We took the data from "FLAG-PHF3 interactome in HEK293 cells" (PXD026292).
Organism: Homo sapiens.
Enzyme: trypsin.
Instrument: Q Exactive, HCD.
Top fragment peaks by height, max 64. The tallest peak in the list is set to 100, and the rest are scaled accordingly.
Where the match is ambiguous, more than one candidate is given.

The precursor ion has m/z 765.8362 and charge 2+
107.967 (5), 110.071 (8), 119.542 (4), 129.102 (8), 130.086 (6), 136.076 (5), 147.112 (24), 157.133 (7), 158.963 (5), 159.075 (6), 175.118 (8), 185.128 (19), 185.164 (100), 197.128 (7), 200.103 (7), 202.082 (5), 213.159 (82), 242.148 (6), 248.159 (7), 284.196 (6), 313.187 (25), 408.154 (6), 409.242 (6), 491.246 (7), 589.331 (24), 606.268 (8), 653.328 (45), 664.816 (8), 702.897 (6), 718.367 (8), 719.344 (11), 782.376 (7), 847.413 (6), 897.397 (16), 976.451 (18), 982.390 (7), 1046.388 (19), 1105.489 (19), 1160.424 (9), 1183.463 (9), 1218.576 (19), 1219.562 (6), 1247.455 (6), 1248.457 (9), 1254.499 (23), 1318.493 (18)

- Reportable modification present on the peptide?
  Yes, the peptide carries methylthio (MMTS) blocking on C6 and oxidation on M10.

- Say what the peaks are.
  147.112 [y1 +K], 409.242 [y3 +YV], 653.328 [y5 +PM[Oxidation]], 782.376 [y6 +E], 897.397 [y7 +D], 1046.388 [y8 +C[Methylthio]], 1160.424 [y9 +N], 1247.455 [y10 +S], 1318.493 [y11 +A], 213.159 [b2 +VL], 284.196 [b3 +A], 129.102 [y1-H2O], 130.086 [y1-NH3], 589.331 [y5-CH4SO], 718.367 [y6-CH4SO], 982.390 [y8-CH4SO], 1183.463 [y10-CH4SO], 1254.499 [y11-CH4SO], 185.164 [a2], 157.133 [int. LA-CO], 159.075 [int. AS], 185.128 [int. LA], 202.082 [int. SN], 408.154 [int. PM[Oxidation]Y], 136.076 [imm(Y)], 1248.457 [y10 M+1]

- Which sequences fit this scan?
  1) VLASNC[Methylthio]DEPM[Oxidation]YVK - 95%

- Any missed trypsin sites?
  Zero.

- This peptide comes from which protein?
  Small ribosomal subunit protein eS12 (RPS12, P25398), residues 51 to 63.

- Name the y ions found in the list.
  y1, y3, y5, y6, y7, y8, y9, y10 and y11.